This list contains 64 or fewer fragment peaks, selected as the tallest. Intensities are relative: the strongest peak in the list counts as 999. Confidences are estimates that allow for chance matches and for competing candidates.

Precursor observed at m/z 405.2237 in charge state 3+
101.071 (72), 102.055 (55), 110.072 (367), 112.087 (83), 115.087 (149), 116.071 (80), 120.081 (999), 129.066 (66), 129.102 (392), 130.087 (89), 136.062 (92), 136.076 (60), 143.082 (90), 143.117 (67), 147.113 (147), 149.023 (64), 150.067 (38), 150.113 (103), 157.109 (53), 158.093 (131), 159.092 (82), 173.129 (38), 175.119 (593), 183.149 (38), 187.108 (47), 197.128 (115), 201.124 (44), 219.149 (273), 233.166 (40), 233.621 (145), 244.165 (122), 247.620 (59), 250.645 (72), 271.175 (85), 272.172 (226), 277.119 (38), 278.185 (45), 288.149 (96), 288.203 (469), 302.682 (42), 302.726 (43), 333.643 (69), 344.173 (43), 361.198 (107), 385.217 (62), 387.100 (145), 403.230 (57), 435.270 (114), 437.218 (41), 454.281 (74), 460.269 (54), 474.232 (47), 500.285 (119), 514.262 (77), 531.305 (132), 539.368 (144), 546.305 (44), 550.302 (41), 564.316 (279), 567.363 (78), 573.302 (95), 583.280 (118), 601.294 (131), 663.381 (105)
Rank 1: RVEESLPDLR
Estimated confidence: 0.99
Formula: C51H88N16O18
Monoisotopic mass: 1212.6463 Da
Error: +2.5 ppm
Explained intensity: 40%
Bond coverage: 7 of 9
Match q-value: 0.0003
Protein: fumarate hydratase (tca-14, Q7S3Z6)
Position in protein: 280-289
Protein's organism: Neurospora crassa
Measured neutral mass: 1212.649 Da
Residues the ladder does not order: R1-E3
Peak annotations: b2-NH3++ (120.081), y1+ (175.119), y2+ (288.203), y1-NH3+ (158.093), b5+ (601.294), y4+ (500.285), b5-H2O+ (583.280), a5+ (573.302), y2-NH3+ (271.175), immonium R-NH3 (112.087), b4+ (514.262), y4++ (250.645), b3+ (385.217), y3+ (403.230), immonium E (102.055), y1-H2O+ (157.109)

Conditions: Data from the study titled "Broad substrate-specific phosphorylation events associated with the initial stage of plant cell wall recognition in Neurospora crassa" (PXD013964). The sample was prepared from Neurospora crassa. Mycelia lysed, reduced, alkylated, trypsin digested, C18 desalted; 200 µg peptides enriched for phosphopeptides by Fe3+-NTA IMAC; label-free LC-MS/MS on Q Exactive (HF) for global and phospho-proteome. The proteins had been digested by trypsin.